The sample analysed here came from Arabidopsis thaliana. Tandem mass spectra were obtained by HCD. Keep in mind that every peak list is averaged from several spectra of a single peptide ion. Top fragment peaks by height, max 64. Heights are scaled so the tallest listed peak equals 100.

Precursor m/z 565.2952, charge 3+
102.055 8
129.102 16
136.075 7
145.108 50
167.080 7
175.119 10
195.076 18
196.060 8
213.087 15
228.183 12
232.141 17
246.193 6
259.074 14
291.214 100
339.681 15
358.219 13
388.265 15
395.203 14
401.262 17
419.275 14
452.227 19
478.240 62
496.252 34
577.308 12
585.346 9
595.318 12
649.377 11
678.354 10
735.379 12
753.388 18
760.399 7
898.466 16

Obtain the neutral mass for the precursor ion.
The calculation (m/z − 1.00728) × 3 returns 1692.864 Da.

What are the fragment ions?
291.214 -> y1, 419.275 -> y2, 232.141 -> b1, 395.203 -> b2, 496.252 -> b3, 595.318 -> b4, 753.388 -> b6, 401.262 -> y2-H2O, 649.377 -> y4-CH4SO, 478.240 -> b3-H2O, 577.308 -> b4-H2O, 678.354 -> b5-H2O, 735.379 -> b6-H2O, 102.055 -> imm. E, 136.075 -> imm. Y, 145.108 -> whole tag

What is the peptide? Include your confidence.
[iTRAQ4plex]-SYTVTGVEM[Oxidation]FQK[iTRAQ4plex] (99%)

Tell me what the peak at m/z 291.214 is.
It is y1 at m/z 291.214: the last residue (K), charge 1+.

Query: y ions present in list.
y1 and y2.